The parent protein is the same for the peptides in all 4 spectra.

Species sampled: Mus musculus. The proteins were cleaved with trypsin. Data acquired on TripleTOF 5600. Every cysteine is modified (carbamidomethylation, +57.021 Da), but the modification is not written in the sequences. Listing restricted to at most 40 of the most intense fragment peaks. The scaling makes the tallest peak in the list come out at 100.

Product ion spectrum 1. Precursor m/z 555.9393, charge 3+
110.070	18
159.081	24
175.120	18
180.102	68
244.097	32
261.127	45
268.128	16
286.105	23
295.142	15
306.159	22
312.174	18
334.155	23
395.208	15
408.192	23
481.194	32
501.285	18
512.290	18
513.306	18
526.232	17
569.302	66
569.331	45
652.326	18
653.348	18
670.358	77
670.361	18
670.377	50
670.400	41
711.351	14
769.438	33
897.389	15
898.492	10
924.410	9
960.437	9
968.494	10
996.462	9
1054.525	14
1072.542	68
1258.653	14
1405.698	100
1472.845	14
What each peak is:
y1 +R 175.120
y2 +H 312.174
y4 +SL 512.290
y6 +TG 670.361
y7 +V 769.438
y8 +E 898.492
y10 +SS 1072.542
y12 +FW 1405.698
b2 +LM[Oxidation] 261.127
b3 +F 408.192
b7 897.389
b8 +V 996.462
y6-NH3 653.348
y9-NH3 968.494
y10-H2O 1054.525
internal GSLH 395.208
internal M[Oxidation]FW 481.194
imm(H) 110.070
Proposed sequence: LM[Oxidation]FWSSEVTGSLHR - 99%

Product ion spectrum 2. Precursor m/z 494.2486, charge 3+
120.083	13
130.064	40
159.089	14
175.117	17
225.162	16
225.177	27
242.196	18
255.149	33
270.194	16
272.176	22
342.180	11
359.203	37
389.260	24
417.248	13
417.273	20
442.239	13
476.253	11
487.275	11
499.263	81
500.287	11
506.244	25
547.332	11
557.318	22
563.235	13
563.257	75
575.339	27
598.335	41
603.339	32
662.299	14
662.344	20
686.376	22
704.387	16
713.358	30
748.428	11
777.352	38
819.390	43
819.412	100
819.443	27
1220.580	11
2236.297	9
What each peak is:
y1 +R 175.117
y2 +P 272.176
y3 +S 359.203
y4 +M[Oxidation] 506.244
y5 +G 563.257
y7 +DV 777.352
b2 +RL 270.194
b4 +FW 603.339
b5 +T 704.387
b6 +D 819.412
y2-NH3 255.149
y3-NH3 342.180
y4-CH4SO 442.239
y5-CH4SO 499.263
y7-CH4SO 713.358
b5-H2O 686.376
a2 242.196
a3 389.260
imm(F) 120.083
imm(W) 159.089
Proposed sequence: RLFWTDVGM[Oxidation]SPR - 99%

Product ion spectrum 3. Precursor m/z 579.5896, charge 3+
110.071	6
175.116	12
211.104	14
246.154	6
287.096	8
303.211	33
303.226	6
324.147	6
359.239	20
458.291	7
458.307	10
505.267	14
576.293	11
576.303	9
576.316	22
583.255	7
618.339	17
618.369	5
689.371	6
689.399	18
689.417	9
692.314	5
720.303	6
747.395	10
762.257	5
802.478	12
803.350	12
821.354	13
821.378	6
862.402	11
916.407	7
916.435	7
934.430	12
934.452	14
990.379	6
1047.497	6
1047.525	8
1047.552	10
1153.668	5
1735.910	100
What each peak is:
y1 +R 175.116
y2 +A 246.154
y3 +L 359.239
y4 +V 458.307
y5 +C 618.339
y7 +DE 862.402
b3 +DGN 287.096
b7 762.257
b9 +ID 990.379
Proposed sequence: DGNLCSDIDECVLAR - 99%

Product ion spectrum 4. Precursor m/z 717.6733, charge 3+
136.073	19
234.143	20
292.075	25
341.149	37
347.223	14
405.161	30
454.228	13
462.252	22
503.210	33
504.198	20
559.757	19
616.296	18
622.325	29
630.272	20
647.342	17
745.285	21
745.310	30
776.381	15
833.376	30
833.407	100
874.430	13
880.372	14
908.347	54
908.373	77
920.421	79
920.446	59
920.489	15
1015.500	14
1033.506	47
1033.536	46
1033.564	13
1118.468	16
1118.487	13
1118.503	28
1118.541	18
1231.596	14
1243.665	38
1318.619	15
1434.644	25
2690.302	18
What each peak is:
y2 +SK 234.143
y3 +L 347.223
y4 +D 462.252
y6 +NA 647.342
y7 +E 776.381
y8 +G 833.407
y9 +S 920.421
y10 +L 1033.506
y12 +PI 1243.665
y12++ 622.325
b2 +MC 292.075
b3 +L 405.161
b5 +PQ 630.272
b6 +D 745.310
b7 +Y 908.373
b9 +PI 1118.503
b10 +L 1231.596
b11 +S 1318.619
y10-H2O 1015.500
a7 880.372
internal LPQD 454.228
imm(Y) 136.073
Proposed sequence: MCLPQDYPILSGENADLSK - 99%

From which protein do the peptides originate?
Pro-epidermal growth factor (Egf, P01132).

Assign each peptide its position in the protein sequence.
LMFWSSEVTGSLHR (178-191), RLFWTDVGMSPR (617-628), MCLPQDYPILSGENADLSK (785-803), DGNLCSDIDECVLAR (871-885).

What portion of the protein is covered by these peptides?
The peptides include 60 of the 1217 residues of the protein (5%).